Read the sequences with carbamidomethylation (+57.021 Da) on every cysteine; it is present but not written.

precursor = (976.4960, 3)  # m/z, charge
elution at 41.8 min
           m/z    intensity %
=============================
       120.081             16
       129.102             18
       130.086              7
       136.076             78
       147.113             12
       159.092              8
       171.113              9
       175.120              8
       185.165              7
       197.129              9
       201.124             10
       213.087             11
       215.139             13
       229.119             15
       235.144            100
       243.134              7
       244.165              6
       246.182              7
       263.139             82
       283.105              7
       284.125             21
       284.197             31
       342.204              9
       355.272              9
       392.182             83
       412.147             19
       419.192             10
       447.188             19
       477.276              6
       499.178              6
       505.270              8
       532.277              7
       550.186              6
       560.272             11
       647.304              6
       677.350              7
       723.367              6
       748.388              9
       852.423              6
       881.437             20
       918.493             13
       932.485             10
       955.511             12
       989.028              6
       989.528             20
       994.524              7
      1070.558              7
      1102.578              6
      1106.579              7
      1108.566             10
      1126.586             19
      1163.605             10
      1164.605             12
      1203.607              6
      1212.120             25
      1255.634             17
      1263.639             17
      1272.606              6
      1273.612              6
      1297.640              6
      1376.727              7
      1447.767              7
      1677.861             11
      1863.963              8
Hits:
1. YVELPDAYISVTEALHHAGIANSTEVK [almost certain]
PTMs: none; Molecular formula: C131H203N33O43; Theoretical neutral mass: 2926.4713 Da; Error: -1.7 ppm; Backbone bonds with an ion: 18 of 26; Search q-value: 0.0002; Precursor neutral mass: 2926.466 Da; Order taken from the database: Y1-V2, D6-A7, S10-V11, T12-E13, G19-I20, N22-E25
Fragment ions: 129.102: y1-18, 130.086: y1-17, 136.076: imm(Y), 147.113: y1, 171.113: GI internal, 201.124: IS internal, 213.087: PD internal, 215.139: EL-28 internal, 229.119: VE internal, 235.144: a2, 243.134: EL internal, 246.182: y2, 263.139: b2, 284.125: PDA internal, 342.204: VEL internal, 392.182: b3, 447.188: PDAY internal, 477.276: a4, 505.270: b4, 560.272: PDAYI internal, 647.304: PDAYIS internal, 677.350: y6, 748.388: y7, 918.493: y9, 932.485: y18^2, 989.028: y19^2, 989.528: y10, 1070.558: y20^2, 1108.566: y11-18, 1126.586: y11, 1163.605: y22^2, 1203.607: y23-17^2, 1212.120: y23^2, 1263.639: y12, 1376.727: y13, 1447.767: y14, 1677.861: y16, 1863.963: y18

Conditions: The digest was prepared with trypsin. Instrument: Q Exactive HF; fragmentation: HCD.